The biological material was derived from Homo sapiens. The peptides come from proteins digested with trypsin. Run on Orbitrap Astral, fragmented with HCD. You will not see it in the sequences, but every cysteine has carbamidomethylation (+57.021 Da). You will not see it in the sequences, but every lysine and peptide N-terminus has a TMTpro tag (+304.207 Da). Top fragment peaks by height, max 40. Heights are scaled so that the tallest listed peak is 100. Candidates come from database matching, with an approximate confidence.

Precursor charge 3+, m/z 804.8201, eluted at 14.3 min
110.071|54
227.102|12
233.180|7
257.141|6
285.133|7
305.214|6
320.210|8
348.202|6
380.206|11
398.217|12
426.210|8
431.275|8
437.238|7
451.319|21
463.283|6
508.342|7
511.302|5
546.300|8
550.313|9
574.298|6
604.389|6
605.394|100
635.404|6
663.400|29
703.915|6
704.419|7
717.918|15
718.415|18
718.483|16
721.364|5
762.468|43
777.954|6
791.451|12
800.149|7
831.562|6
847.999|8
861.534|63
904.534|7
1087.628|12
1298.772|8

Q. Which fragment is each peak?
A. 110.071: Imm-H; 227.102: internal PE; 257.141: internal HF-CO; 285.133: internal HF; 305.214: whole tag; 348.202: internal PLH; 398.217: internal LHF; 437.238: internal PEPL; 451.319: y1+; 463.283: b2+; 508.342: y2+; 511.302: internal LHFL; 550.313: b3+; 574.298: internal PEPLH; 605.394: y3+; 635.404: a4+; 663.400: b4+; 717.918: b11++; 718.415: b11++ isotope; 718.483: y4+; 721.364: internal PEPLHF; 762.468: b5+; 791.451: b12++; 831.562: y5+; 847.999: b13++; 861.534: b6+; 904.534: b14++; 1087.628: b8+

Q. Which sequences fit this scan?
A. GTSIVVPEPLHFLLPGK (0.99)

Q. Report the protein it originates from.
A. Ufm1-specific protease 2 (UFSP2, Q9NUQ7), residues 190 to 206.